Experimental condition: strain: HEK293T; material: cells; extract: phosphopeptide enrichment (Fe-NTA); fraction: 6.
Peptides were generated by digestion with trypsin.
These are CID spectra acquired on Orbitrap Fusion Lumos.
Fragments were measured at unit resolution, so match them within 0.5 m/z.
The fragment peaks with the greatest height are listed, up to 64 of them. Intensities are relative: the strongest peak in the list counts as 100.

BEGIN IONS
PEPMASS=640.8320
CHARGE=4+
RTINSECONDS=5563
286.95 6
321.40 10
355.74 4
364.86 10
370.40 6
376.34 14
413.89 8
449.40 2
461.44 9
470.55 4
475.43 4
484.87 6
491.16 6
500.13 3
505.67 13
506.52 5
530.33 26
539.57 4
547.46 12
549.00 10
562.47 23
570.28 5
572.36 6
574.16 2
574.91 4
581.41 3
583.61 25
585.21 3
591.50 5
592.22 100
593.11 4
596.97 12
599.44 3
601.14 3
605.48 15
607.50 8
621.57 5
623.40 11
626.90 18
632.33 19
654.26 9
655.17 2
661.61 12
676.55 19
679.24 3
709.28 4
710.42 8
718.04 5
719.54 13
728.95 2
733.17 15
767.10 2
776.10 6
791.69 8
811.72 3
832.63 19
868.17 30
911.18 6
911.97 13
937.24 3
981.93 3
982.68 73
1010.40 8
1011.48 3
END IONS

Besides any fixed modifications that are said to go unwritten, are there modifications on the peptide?
Yes, it is modified: a TMT 6/10/11-plex tag on the N-terminus, phosphorylation on S16 and a TMT 6/10/11-plex tag on K19.

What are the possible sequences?
[TMT6plex]-QMGYTEAIEVIQAASS[Phospho]PVK[TMT6plex]
ID confidence: high
Other candidates: n/a

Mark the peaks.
[(376.34, "y1"), (475.43, "y2"), (572.36, "y3"), (549.00, "y8(2+)"), (605.48, "y9(2+)"), (719.54, "y11(2+)"), (776.10, "y12(2+)"), (709.28, "b4"), (1010.40, "b7"), (562.47, "b8(2+)"), (626.90, "b9(2+)"), (676.55, "b10(2+)"), (733.17, "b11(2+)"), (832.63, "b13(2+)"), (868.17, "b14(2+)"), (321.40, "y4-H3PO4(2+)"), (364.86, "y5-H3PO4(2+)"), (1011.48, "b7+i")]

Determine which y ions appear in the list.
y1, y2, y3, y8, y9, y11 and y12.

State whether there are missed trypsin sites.
None were missed.

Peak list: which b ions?
b4, b7, b8, b9, b10, b11, b13 and b14.

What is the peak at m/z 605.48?
Identity of m/z 605.48: y9(2+) - the last 9 residues (IQAASSPVK), charge 2+.